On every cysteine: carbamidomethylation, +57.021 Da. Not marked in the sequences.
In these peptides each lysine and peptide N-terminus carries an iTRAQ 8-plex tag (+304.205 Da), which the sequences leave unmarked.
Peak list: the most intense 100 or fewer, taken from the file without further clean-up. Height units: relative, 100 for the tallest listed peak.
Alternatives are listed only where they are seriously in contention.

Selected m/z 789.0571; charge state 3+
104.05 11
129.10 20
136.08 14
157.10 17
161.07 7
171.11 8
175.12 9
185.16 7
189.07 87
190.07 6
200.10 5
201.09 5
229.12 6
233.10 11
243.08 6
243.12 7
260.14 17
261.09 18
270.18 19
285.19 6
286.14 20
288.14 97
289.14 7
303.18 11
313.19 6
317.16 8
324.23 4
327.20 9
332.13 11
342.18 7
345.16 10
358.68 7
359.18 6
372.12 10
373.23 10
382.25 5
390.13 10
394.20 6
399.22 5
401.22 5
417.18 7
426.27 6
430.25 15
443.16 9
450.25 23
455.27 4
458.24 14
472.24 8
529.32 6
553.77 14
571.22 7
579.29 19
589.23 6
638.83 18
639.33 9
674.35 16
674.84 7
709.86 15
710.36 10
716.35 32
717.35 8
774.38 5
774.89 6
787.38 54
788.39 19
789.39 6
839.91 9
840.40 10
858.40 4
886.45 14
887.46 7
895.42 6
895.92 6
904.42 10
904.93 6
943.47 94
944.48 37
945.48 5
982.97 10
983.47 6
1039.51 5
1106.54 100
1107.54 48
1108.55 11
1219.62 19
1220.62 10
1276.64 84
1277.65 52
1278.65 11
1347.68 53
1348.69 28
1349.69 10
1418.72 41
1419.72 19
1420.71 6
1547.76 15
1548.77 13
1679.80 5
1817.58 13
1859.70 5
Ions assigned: 171.11 -> y2-H2O | 189.07 -> y2 | 270.18 -> y3-H2O | 288.14 -> y3 | 401.22 -> y4 | 458.24 -> y5 | 904.42 -> b14++ | 982.97 -> b16++ | 1039.51 -> b17++ | 1106.54 -> y11 | 1107.54 -> y11 isotope | 1219.62 -> y12 | 1220.62 -> y12 isotope | 1347.68 -> y13 | 1348.69 -> y13 isotope
Peptide call: GDLPAM(ox)LQLAS(ph)PDPTGP(ox)VGL (70%); GDLPAM(ox)LQLASPDPT(ph)GP(ox)VGL (10%); GDLP(ox)AMLQLASPDPT(ph)GP(ox)VGL (5%)
Neutral mass: 2364.149 Da

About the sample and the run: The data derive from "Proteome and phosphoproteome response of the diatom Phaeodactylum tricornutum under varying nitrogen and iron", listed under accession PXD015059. Species: Phaeodactylum tricornutum. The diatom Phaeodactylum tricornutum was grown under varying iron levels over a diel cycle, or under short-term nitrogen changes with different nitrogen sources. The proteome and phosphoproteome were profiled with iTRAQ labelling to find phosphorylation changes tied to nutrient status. Recorded for this sample: material: cells; fraction: fraction 1. Instrument | LTQ Orbitrap Velos. Fragment masses are of low resolution, good to about 0.5 m/z.